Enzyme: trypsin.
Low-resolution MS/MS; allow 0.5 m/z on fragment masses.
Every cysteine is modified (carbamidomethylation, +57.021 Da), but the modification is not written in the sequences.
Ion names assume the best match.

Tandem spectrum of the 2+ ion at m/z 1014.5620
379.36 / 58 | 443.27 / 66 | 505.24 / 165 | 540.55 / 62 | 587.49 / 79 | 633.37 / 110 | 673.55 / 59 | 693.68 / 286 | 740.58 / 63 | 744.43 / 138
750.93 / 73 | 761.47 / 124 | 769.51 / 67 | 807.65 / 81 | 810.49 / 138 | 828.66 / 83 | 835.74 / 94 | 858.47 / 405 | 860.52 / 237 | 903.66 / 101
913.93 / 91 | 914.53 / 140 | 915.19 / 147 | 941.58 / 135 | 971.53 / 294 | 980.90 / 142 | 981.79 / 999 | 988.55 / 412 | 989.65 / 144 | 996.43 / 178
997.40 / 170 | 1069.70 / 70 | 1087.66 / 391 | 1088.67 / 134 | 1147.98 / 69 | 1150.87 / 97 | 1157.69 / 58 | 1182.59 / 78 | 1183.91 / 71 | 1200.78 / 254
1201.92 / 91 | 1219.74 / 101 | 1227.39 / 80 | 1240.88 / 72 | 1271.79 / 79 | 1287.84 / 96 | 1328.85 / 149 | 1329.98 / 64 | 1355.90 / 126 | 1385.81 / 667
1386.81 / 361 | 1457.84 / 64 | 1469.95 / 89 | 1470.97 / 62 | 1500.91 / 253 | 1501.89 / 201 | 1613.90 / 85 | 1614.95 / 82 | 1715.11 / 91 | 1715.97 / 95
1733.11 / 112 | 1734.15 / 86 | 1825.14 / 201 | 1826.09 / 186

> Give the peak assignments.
{"1385.81": "y13", "988.55": "y8", "1087.66": "y9", "1386.81": "y13 M+1", "971.53": "y8-NH3", "693.68": "y13++", "1200.78": "y10", "1500.91": "y14", "860.52": "y7", "1825.14": "b17", "1501.89": "y14 M+1", "1826.09": "b17 M+1", "505.24": "y4", "1328.85": "y12", "989.65": "y8 M+1", "914.53": "y17++", "810.49": "b9-H2O", "744.43": "y6-NH3", "941.58": "b10", "1088.67": "y9 M+1", "761.47": "y6", "633.37": "y5", "1715.97": "y16 M+1", "1715.11": "y16", "1201.92": "y10 M+1", "1613.90": "y15", "1614.95": "y15 M+1", "807.65": "y15++", "1271.79": "y11", "1182.59": "y10-H2O", "750.93": "y14++", "1069.70": "y9-H2O", "1329.98": "y12 M+1"}

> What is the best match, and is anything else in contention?
#1 SIITLDGGALVQVQKWDGK: confident